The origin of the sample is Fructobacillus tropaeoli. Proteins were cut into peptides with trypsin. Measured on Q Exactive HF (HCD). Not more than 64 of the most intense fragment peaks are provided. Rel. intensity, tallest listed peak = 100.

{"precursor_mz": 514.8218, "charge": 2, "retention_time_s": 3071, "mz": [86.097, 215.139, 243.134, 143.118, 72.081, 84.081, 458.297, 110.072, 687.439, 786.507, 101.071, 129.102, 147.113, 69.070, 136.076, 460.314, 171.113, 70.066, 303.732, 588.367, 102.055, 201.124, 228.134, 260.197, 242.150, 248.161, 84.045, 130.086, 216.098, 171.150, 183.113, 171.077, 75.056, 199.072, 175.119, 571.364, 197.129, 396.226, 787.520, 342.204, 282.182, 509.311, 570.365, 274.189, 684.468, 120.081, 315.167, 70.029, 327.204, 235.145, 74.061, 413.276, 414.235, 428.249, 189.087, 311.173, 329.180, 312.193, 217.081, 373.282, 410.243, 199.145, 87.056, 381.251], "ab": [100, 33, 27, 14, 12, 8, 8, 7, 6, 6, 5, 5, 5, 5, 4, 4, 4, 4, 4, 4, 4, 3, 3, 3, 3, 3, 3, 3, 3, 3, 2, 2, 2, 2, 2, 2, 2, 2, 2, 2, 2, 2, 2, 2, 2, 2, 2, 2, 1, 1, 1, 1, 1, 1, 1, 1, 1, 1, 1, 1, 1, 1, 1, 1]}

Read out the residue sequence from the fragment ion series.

Precursor m/z 514.8218, charge 2+, neutral mass 1027.629 Da.

In the y series, reading runs from the C-terminus and begins at water plus a proton (19.018):
y1 147.113: +128.095 = K
y2 260.197: +113.084 = L/I
y3 373.282: +113.085 = L/I
y4 460.314: +87.032 = S
y5 588.367: +128.053 = Q
y6 687.439: +99.072 = V
y7 786.507: +99.068 = V
How far from the last y ion to MH+? 242.13 = a gap, perhaps E + L/I, or K + N

Series: b; read from: N-terminus; start: a proton (1.007):
b2 243.134: +242.127 = a gap, perhaps E + L/I, or K + N
b3 342.204: +99.070 = V

Putting the steps together: (242.127 Da)VVQSLLK. This is not a full sequence. L stands for leucine or isoleucine, which have the same mass.

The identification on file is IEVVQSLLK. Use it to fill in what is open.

IE weighs 242.127, for the gap of 242.127.
Peptide mass: 1027.628 Da (calculated).

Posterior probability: 99%
Peak labels: 72.081 imm(V); 84.045 imm(E-H2O); 84.081 imm(K-NH3); 86.097 imm(L/I); 101.071 imm(Q); 102.055 imm(E); 129.102 y1-H2O; 130.086 y1-NH3; 147.113 y1; 171.150 int(VV-CO); 183.113 int(SL-H2O); 199.145 int(VV); 201.124 int(SL); 215.139 a2; 216.098 int(QS); 228.134 int(VQ); 243.134 b2; 260.197 y2; 311.173 int(QSL-H2O); 315.167 int(VQS); 327.204 int(VVQ); 329.180 int(QSL); 342.204 b3; 373.282 y3; 414.235 int(VVQS); 428.249 int(VQSL); 460.314 y4; 570.365 y5-H2O; 588.367 y5; 687.439 y6; 786.507 y7